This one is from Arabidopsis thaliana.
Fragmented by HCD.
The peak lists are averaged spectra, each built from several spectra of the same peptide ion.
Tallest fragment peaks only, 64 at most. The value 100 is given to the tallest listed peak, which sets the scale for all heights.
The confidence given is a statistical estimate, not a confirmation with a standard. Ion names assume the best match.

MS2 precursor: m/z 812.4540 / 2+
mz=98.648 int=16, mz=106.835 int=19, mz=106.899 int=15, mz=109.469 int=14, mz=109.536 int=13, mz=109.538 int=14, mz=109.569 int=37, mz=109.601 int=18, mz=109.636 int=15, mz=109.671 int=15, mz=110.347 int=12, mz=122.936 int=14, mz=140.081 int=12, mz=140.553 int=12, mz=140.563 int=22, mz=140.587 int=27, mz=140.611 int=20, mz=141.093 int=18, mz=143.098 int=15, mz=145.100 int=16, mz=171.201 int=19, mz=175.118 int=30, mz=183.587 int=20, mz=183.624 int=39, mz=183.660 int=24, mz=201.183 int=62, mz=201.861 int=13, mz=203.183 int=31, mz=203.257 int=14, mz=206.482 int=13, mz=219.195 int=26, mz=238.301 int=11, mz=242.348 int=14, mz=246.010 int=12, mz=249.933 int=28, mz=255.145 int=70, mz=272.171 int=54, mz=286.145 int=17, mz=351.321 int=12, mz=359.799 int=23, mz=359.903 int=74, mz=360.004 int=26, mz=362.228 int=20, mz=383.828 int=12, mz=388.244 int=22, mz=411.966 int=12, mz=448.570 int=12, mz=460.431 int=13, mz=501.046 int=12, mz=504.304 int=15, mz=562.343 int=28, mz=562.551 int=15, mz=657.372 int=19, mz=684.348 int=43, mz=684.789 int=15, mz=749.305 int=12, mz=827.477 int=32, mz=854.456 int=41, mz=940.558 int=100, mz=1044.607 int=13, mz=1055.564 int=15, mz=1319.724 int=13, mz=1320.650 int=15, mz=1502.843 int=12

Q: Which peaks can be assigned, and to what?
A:
mz,ion
175.118,y1
255.145,y2-NH3
272.171,y2
286.145,internal DLG
657.372,y6
684.348,b3
827.477,y8
854.456,b5
940.558,y9
1055.564,y10

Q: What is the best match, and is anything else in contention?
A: (itraq8)-TYDLGLASNLPR (99%)

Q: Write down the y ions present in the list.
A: y1, y2, y6, y8, y9 and y10.

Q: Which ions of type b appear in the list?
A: b3 and b5.

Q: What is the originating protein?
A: NADP-dependent malic enzyme 2 (NADP-ME2, Q9LYG3), residues 556 to 567.